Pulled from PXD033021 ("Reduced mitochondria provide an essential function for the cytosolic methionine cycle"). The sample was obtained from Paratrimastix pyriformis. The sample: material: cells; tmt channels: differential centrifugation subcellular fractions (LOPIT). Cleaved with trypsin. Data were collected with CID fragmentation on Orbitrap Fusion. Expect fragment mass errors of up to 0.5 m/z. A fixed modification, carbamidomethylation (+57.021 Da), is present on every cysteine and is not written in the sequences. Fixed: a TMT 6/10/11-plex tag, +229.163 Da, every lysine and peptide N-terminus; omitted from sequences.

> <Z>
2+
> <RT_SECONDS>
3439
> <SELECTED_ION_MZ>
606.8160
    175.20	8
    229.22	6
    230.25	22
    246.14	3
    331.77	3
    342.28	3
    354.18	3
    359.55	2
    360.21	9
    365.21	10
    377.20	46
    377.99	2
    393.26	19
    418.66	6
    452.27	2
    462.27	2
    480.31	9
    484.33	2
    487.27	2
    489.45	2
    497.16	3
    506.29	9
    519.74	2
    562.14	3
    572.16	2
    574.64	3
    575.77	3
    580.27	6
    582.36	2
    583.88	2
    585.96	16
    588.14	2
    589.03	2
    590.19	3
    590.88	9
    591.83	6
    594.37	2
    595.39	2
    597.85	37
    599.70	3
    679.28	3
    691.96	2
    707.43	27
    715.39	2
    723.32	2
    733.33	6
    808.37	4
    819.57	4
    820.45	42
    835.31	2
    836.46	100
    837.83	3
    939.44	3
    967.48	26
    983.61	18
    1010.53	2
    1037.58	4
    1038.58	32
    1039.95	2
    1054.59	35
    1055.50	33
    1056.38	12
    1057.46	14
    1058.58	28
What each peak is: 836.46 = b5, 377.20 = y3, 820.45 = y7, 597.85 = prec-18^2+, 1038.58 = b7, 707.43 = b4, 967.48 = b6, 393.26 = b1, 365.21 = a1, 360.21 = y3-17, 506.29 = y4, 480.31 = b2, 175.20 = y1, 733.33 = y6, 229.22 = y2-17, 580.27 = a3, 819.57 = b5-17, 246.14 = y2, 1010.53 = a7, 715.39 = y6-18, 452.27 = a2, 462.27 = b2-18
Leading candidate: YSQVEMAR
Estimated confidence: 99%
Elemental formula: C49[13C]4H86N13[15N]O16S | Calculated mass: 1211.6171 Da | Mass error: +0.2 ppm | Matched intensity: 59% | Backbone bonds with an ion: 6 of 7 | Neutral mass: 1211.617 Da | Stretches of unproven order: Q3-V4